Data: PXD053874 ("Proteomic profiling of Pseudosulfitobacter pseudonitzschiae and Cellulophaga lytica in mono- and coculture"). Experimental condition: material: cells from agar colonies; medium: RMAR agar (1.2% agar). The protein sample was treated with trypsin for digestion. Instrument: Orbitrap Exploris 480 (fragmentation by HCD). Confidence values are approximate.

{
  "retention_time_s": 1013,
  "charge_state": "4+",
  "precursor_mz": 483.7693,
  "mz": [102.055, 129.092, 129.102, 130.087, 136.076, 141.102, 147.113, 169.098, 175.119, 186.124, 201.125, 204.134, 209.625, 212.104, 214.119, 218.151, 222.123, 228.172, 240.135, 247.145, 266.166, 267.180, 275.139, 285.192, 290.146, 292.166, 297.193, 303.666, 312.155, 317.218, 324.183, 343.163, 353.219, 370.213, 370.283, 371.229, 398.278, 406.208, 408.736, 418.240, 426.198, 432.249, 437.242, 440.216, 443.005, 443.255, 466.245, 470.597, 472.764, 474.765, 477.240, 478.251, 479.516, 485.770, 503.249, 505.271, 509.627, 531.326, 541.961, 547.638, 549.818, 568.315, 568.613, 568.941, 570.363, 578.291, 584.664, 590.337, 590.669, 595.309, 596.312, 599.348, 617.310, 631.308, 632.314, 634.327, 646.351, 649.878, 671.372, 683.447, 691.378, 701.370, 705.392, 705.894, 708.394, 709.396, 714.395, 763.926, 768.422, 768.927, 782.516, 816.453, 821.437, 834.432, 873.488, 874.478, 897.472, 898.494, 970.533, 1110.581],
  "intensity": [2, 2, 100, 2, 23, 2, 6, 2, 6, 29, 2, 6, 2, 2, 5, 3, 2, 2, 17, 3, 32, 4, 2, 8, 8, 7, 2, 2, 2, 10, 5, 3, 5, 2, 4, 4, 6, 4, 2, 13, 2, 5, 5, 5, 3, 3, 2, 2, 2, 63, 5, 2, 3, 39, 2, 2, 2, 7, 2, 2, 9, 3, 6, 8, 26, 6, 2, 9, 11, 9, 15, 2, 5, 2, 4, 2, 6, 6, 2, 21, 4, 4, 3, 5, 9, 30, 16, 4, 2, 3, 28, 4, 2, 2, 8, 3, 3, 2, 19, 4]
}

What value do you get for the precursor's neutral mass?
1931.048 Da = 4 × (m/z − 1.00728).

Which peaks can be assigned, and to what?
175.119 (y1) | 290.146 (y2) | 418.240 (y3) | 209.625 (y3++) | 531.326 (y4) | 266.166 (y4++) | 646.351 (y5) | 816.453 (y7) | 408.736 (y7++) | 873.488 (y8) | 437.242 (y8++) | 970.533 (y9) | 485.770 (y9++) | 324.183 (y9+++) | 549.818 (y10++) | 599.348 (y11++) | 649.878 (y12++) | 714.395 (y13++) | 763.926 (y14++) | 509.627 (y14+++) | 547.638 (y15+++) | 590.337 (y16+++) | 443.005 (y16++++) | 292.166 (b2) | 406.208 (b3) | 505.271 (b4) | 634.327 (b5) | 834.432 (b7) | 701.370 (b13++) | 705.392 (y13-H2O++) | 705.894 (y13-NH3++) | 275.139 (b2-NH3) | 472.764 (b8-H2O++) | 479.516 (precursor-NH3++++) | 212.104 (int. PGG) | 343.163 (int. NVE) | 440.216 (int. PGGLD) | 102.055 (imm. E) | 136.076 (imm. Y) | 443.255 (y16++++ iso1) | 590.669 (y16+++ iso1)

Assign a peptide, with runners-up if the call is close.
- YKNVETVKPGGLDLKDR | 99%
Probably mixed in: GKVLPVGGIK (2+), giving 147.113 (y1) | 186.124 (b2) | 285.192 (b3) | 317.218 (y3) | 398.278 (b4) | 570.363 (y6) | 683.447 (y7) | 782.516 (y8)